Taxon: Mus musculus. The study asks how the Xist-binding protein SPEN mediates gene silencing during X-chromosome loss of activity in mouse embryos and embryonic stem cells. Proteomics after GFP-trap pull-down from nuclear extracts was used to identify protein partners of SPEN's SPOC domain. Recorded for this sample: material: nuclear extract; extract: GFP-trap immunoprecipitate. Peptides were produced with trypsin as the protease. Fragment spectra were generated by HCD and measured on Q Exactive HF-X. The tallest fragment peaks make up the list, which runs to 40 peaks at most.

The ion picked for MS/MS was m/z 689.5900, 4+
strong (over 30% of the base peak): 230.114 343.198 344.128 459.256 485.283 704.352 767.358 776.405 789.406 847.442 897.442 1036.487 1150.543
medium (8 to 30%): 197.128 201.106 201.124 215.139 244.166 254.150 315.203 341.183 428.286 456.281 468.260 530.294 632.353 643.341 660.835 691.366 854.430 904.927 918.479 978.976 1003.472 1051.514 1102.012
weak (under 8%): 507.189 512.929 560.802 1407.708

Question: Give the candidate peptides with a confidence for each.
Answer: ITGALPMDYSEGLSAEERPAHAPSAGK (0.99)

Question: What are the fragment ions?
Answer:
b2-H2O 197.128
int(LS) 201.124
b2 215.139
int(TGA) 230.114
a3 244.166
b3-H2O 254.150
a4 315.203
b4 343.198
int(PMD) 344.128
a5 428.286
b5 456.281
y5 459.256
int(PMDY) 507.189
y6 530.294
y11^2 560.802
y13^2 660.835
y14^2 704.352
y22^3 767.358
y16^2 789.406
y18^2 897.442
y19^2 978.976
y20^2 1036.487
y21^2 1102.012
y22^2 1150.543
y14 1407.708

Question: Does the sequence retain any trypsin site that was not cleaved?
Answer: Zero.

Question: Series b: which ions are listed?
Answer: b2, b4 and b5.

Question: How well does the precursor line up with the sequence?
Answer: Against the calculated m/z of 689.5893, the error is +0.9 ppm.

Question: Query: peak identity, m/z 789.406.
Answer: That's y16^2 at m/z 789.406, in other words the last 16 residues (GLSAEERPAHAPSAGK), charge 2+.